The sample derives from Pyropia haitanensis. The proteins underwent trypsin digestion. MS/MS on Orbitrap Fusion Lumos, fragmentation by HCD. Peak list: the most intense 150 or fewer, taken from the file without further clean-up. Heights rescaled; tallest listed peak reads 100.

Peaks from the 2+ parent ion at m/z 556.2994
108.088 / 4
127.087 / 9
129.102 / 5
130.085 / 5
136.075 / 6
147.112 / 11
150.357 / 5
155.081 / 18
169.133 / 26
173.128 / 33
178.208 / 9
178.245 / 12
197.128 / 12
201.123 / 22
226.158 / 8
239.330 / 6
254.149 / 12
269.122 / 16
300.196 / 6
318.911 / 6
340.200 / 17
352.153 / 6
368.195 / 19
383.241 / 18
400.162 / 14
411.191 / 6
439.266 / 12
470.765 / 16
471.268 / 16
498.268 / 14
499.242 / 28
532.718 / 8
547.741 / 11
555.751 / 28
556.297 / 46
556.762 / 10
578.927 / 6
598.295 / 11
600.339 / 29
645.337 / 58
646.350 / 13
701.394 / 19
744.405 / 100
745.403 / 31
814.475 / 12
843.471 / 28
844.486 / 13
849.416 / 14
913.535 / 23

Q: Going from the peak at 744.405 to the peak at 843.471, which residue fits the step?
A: The interval measures 99.066 and matches valine (V), residue mass 99.068.

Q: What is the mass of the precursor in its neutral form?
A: Result 1110.584 Da; calc: (m/z − 1.00728) × 2.

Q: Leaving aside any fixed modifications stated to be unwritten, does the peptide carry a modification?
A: No, none.

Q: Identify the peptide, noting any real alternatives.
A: GGGPVVFDHVK - 0.99

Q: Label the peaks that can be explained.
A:
mz,ion
129.102,y1-H2O
130.085,y1-NH3
147.112,y1
254.149,internal GPV
269.122,b4
340.200,a5
368.195,b5
383.241,y3
400.162,internal FDH
470.765,y8++
471.268,y8++ isotope
498.268,y4
556.297,parent++
645.337,y5
744.405,y6
745.403,y6 isotope
843.471,y7

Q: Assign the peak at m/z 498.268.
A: m/z 498.268 represents y4, namely the last 4 residues (DHVK), charge 1+.

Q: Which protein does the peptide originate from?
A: Uncharacterized protein (I4F81_004826, A0ACC3BWI9, Pyropia yezoensis), residues 40 to 50.